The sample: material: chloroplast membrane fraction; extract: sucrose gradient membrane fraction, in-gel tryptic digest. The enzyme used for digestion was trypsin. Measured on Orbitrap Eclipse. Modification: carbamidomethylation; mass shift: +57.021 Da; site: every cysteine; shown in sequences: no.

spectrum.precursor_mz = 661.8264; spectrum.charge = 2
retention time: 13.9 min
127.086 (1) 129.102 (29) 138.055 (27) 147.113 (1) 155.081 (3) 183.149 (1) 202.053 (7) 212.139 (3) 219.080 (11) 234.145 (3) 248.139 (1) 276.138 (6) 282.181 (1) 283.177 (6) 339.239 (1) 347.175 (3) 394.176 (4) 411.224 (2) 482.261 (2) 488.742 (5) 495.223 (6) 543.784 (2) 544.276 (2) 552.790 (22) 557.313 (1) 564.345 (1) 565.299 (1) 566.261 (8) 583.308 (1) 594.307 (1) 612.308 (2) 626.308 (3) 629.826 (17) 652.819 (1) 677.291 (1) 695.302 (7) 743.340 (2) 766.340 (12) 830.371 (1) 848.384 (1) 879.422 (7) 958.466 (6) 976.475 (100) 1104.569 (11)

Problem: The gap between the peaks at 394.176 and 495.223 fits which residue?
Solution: It works out to 101.047, which fits threonine (T) (residue mass 101.048).

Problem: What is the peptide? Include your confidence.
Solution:
* AM[Oxidation]KPLAEATCSK (0.99)

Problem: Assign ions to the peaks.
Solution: 129.102: y1-H2O, 147.113: y1, 155.081: b2-CH4SO, 219.080: b2, 234.145: y2, 276.138: internal M[Oxidation]K, 282.181: internal PLA, 283.177: b3-CH4SO, 339.239: internal KPL, 347.175: b3, 394.176: y3, 411.224: internal PLAE, 482.261: internal PLAEA, 488.742: y9++, 495.223: y4, 543.784: y10-H2O++, 544.276: y10-NH3++, 552.790: y10++, 557.313: b5, 566.261: y5, 583.308: internal PLAEAT, 594.307: y11-CH4SO++, 626.308: y11++, 629.826: p-CH4SO++, 652.819: p-H2O++, 677.291: y6-H2O, 695.302: y6, 766.340: y7, 879.422: y8, 958.466: y9-H2O, 976.475: y9, 1104.569: y10

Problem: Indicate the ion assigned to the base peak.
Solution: Peak at m/z 976.475, assigned y9: the last 9 residues (PLAEATCSK), charge 1+.

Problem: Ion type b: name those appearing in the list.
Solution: b2, b3 and b5.

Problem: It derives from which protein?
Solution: AB hydrolase-1 domain-containing protein (KIW84_052192, A0A9D4WPN5, Pisum sativum), residues 141 to 152.

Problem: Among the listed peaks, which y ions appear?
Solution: y1, y2, y3, y4, y5, y6, y7, y8, y9, y10 and y11.